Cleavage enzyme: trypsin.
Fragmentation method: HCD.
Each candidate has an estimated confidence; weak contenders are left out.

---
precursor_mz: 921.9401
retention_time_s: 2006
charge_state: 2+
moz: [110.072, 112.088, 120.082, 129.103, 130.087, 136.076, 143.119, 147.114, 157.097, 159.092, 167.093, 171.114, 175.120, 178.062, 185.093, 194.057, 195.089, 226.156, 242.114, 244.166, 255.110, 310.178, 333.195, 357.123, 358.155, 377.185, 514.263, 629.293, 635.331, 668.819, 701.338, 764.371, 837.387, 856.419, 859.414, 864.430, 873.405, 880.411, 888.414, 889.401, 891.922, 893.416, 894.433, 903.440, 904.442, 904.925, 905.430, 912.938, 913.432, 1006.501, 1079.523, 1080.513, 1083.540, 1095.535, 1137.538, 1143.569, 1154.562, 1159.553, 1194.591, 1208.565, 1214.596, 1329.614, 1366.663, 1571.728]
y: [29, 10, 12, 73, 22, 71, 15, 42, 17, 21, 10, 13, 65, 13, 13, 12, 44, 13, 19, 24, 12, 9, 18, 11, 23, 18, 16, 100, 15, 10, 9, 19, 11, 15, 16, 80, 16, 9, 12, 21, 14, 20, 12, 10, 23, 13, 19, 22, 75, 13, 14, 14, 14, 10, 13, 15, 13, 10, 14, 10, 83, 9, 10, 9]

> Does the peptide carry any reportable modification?
Yes. On the peptide: deamidation on Q3.

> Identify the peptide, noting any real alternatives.
DRQ[Deamidated]LDAHLEEQFGAGR (high, 95%)

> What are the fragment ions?
110.07 is immonium H, 112.09 is immonium R-NH3, 120.08 is immonium F, 175.12 is y1, 255.11 is b2-NH3, 514.26 is b4, 629.29 is b5, 635.33 is y6, 668.82 is b11++, 764.37 is y7, 837.39 is b7, 864.43 is y15++, 893.42 is y8, 912.94 is parent-H2O++, 913.43 is parent-NH3++, 1006.50 is y9, 1079.52 is b9, 1143.57 is y10, 1208.57 is b10, 1214.60 is y11, 1329.61 is y12, 1571.73 is y14

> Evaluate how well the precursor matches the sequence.
theoretical_mz=921.9401; error=0.0 ppm.

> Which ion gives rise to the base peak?
m/z 629.293 is b5: the first 5 residues (DRQLD), charge 1+.

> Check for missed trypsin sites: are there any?
1 in total, after R2.